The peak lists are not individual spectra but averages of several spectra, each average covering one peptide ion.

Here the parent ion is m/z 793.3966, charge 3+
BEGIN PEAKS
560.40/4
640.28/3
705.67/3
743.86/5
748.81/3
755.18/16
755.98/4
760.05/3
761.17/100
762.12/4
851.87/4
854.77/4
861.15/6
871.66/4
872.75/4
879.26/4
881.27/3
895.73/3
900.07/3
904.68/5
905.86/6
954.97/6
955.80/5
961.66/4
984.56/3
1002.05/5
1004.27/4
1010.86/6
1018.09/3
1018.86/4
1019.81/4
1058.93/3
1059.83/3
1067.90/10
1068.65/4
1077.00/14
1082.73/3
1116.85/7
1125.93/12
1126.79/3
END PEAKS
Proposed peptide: KNEVFNALNEHLES(+79.97)ISNIVK
Confidence: 0.65
Other candidates: KNEVFNALNEHLESIS(+79.97)NIVK - 0.35
The fragments leave the site open.
Assignments, assuming the first:
560.40 y5
1125.93 y19++
984.56 y9-H3PO4
1077.00 y19-H3PO4++
861.15 b15-H3PO4++
904.68 b16-H3PO4++
961.66 b17-H3PO4++
1018.09 b18-H3PO4++
1067.90 b19-H3PO4++
761.17 precursor-H3PO4+++

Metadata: The biological material was derived from Plasmodium falciparum. Fragmentation = CID. Fragment tolerance: 0.5 m/z.